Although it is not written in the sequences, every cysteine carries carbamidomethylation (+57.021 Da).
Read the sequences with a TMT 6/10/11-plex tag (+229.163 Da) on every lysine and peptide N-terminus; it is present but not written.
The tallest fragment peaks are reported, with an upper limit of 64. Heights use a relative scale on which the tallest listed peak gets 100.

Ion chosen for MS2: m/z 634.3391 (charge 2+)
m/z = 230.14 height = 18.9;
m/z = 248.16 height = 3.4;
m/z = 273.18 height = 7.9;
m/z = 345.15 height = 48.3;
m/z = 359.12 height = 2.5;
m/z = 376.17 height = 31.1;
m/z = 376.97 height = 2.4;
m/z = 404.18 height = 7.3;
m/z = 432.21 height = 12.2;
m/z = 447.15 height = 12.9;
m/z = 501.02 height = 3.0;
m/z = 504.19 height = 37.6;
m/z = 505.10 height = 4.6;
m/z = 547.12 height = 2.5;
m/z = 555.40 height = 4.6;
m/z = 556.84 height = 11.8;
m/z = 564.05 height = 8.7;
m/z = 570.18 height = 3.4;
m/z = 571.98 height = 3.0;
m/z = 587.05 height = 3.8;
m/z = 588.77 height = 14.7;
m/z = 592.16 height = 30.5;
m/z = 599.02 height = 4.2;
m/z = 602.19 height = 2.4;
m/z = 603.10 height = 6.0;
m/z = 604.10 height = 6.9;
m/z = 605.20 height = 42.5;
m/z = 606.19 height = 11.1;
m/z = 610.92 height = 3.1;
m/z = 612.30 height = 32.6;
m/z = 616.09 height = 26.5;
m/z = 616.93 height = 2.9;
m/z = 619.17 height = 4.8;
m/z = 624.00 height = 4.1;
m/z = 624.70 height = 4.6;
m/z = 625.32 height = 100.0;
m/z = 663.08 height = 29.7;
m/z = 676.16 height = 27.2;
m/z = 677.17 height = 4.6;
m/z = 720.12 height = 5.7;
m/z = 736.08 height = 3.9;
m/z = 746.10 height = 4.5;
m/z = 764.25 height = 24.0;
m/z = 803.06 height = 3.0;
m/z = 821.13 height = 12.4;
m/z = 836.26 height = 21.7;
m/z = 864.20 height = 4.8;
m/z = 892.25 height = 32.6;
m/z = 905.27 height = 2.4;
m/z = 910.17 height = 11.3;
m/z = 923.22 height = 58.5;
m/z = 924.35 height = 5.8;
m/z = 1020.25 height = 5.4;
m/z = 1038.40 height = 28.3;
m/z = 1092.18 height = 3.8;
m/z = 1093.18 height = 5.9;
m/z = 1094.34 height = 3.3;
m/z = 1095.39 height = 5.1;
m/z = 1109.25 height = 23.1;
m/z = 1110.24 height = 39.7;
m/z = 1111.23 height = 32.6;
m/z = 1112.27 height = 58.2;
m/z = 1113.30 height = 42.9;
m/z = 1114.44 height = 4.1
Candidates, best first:
1. DSCATGAK: very high
Molecular formula: C46[13C]8H92N12[15N]2O18S
Precursor error: -0.6 ppm
Species: Mus musculus
Stretches of unproven order: none
Peak identities:
m/z = 230.14 height = 18.9 ion = ?;
m/z = 248.16 height = 3.4 ion = ?;
m/z = 273.18 height = 7.9 ion = ?;
m/z = 345.15 height = 48.3 ion = b1;
m/z = 359.12 height = 2.5 ion = y1-NH3;
m/z = 376.17 height = 31.1 ion = y1;
m/z = 376.97 height = 2.4 ion = ?;
m/z = 404.18 height = 7.3 ion = a2;
m/z = 432.21 height = 12.2 ion = b2;
m/z = 447.15 height = 12.9 ion = y2;
m/z = 501.02 height = 3.0 ion = ?;
m/z = 504.19 height = 37.6 ion = y3;
m/z = 505.10 height = 4.6 ion = y3 iso1;
m/z = 547.12 height = 2.5 ion = ?;
m/z = 555.40 height = 4.6 ion = ?;
m/z = 556.84 height = 11.8 ion = ?;
m/z = 564.05 height = 8.7 ion = a3;
m/z = 570.18 height = 3.4 ion = ?;
m/z = 571.98 height = 3.0 ion = ?;
m/z = 587.05 height = 3.8 ion = ?;
m/z = 588.77 height = 14.7 ion = ?;
m/z = 592.16 height = 30.5 ion = b3;
m/z = 599.02 height = 4.2 ion = ?;
m/z = 602.19 height = 2.4 ion = ?;
m/z = 603.10 height = 6.0 ion = ?;
m/z = 604.10 height = 6.9 ion = ?;
m/z = 605.20 height = 42.5 ion = y4;
m/z = 606.19 height = 11.1 ion = y4 iso1;
m/z = 610.92 height = 3.1 ion = ?;
m/z = 612.30 height = 32.6 ion = ?;
m/z = 616.09 height = 26.5 ion = ?;
m/z = 616.93 height = 2.9 ion = ?;
m/z = 619.17 height = 4.8 ion = ?;
m/z = 624.00 height = 4.1 ion = ?;
m/z = 624.70 height = 4.6 ion = ?;
m/z = 625.32 height = 100.0 ion = parent-H2O^2;
m/z = 663.08 height = 29.7 ion = b4;
m/z = 676.16 height = 27.2 ion = y5;
m/z = 677.17 height = 4.6 ion = y5 iso1;
m/z = 720.12 height = 5.7 ion = ?;
m/z = 736.08 height = 3.9 ion = ?;
m/z = 746.10 height = 4.5 ion = b5-H2O;
m/z = 764.25 height = 24.0 ion = b5;
m/z = 803.06 height = 3.0 ion = ?;
m/z = 821.13 height = 12.4 ion = b6;
m/z = 836.26 height = 21.7 ion = y6;
m/z = 864.20 height = 4.8 ion = ?;
m/z = 892.25 height = 32.6 ion = b7;
m/z = 905.27 height = 2.4 ion = y7-H2O;
m/z = 910.17 height = 11.3 ion = ?;
m/z = 923.22 height = 58.5 ion = y7;
m/z = 924.35 height = 5.8 ion = y7 iso1;
m/z = 1020.25 height = 5.4 ion = ?;
m/z = 1038.40 height = 28.3 ion = ?;
m/z = 1092.18 height = 3.8 ion = ?;
m/z = 1093.18 height = 5.9 ion = ?;
m/z = 1094.34 height = 3.3 ion = ?;
m/z = 1095.39 height = 5.1 ion = ?;
m/z = 1109.25 height = 23.1 ion = ?;
m/z = 1110.24 height = 39.7 ion = ?;
m/z = 1111.23 height = 32.6 ion = ?;
m/z = 1112.27 height = 58.2 ion = ?;
m/z = 1113.30 height = 42.9 ion = ?;
m/z = 1114.44 height = 4.1 ion = ?

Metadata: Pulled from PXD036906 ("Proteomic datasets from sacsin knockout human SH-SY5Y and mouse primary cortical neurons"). Sample source (organism): Mus musculus. The digest was prepared with trypsin. Fragmentation mode: CID. Expect fragment mass errors of up to 0.5 m/z.